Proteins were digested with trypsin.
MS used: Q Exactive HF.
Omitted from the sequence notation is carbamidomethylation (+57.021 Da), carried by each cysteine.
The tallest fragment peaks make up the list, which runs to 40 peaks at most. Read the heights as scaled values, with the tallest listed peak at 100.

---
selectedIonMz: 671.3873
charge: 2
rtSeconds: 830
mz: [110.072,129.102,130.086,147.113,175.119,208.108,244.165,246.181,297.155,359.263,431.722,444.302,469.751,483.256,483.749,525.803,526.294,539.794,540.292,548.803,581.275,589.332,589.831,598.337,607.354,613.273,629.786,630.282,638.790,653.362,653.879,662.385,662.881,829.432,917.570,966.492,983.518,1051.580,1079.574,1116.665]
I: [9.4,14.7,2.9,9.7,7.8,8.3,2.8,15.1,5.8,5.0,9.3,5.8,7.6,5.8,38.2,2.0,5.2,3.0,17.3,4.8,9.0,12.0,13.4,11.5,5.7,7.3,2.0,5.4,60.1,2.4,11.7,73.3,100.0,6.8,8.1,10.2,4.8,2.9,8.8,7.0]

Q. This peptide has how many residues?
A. 12 amino acid residues.

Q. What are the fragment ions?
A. 662.881 = parent-NH3^2; 662.385 = parent-H2O^2; 483.749 = b9-NH3^2; 540.292 = b10-NH3^2; 246.181 = y2; 129.102 = y1-H2O; 589.831 = b11-NH3^2; 589.332 = b11-H2O^2; 598.337 = b11^2; 966.492 = b9-NH3; 147.113 = y1; 110.072 = imm. H; 1079.574 = b10-NH3; 208.108 = b2-H2O; 917.570 = y8; 1116.665 = y10; 829.432 = b8-NH3; 297.155 = b3; 483.256 = b9-H2O^2; 607.354 = y11^2; 359.263 = y3; 983.518 = b9; 548.803 = b10^2; 539.794 = b10-H2O^2; 130.086 = y1-NH3

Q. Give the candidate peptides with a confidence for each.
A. QPAQPRPAHIVK
Match confidence: 90%

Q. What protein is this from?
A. Large ribosomal subunit protein eL21 (100115144, A0A7M7LK22), residues 131 to 142.